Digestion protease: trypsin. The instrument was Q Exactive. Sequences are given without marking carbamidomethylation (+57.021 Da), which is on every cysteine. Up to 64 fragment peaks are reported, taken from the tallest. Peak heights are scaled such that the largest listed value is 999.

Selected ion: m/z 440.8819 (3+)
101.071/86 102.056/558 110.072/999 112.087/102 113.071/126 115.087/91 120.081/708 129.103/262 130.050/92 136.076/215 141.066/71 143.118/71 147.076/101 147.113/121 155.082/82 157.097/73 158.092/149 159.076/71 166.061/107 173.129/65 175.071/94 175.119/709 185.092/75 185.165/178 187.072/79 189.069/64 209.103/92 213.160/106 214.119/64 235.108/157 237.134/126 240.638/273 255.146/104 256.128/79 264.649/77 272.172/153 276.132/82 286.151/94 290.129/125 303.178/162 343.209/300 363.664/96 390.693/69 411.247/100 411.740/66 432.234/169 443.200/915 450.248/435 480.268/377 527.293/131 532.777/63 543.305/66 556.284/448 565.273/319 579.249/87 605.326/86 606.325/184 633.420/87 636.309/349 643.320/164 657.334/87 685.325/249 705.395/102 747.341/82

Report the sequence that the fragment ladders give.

A neutral mass of 1319.624 Da follows from the precursor at m/z 440.8819 with charge 3+.

Starting from water plus a proton (19.018), the y series reads from the C-terminus:
y1 175.119: +156.101 = R
y2 303.178: +128.059 = Q
y3 450.248: +147.070 = F
y4 565.273: +115.025 = D
y5 636.309: +71.036 = A
Step from the final y ion to the whole peptide (MH+): 684.32 = a gap that this step does not resolve

b series from the N-terminal end, starting value H+ (1.007):
b(n) 443.200: +442.193 = a gap that this step does not resolve
b(n) 556.284: +113.084 = L/I
b(n) 685.325: +129.041 = E

Reading, N- to C-terminus: [442.193]LEADFQR (unresolved stretches are given as masses). Leu and Ile weigh the same, so both are written L.

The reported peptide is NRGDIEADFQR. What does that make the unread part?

The gap of 442.193 is NRGD, calculated 442.192.
Its calculated mass is 1319.622 Da, and the precursor gives 1319.624.

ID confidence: 99%
Ions assigned:
101.071 imm(Q)
102.056 imm(E)
112.087 imm(R-NH3)
120.081 imm(F)
158.092 y1-NH3
175.119 y1
286.151 y2-NH3
303.178 y2
432.234 y3-H2O
443.200 b4
450.248 y3
556.284 b5
565.273 y4
636.309 y5
657.334 a6
685.325 b6
747.341 y6-H2O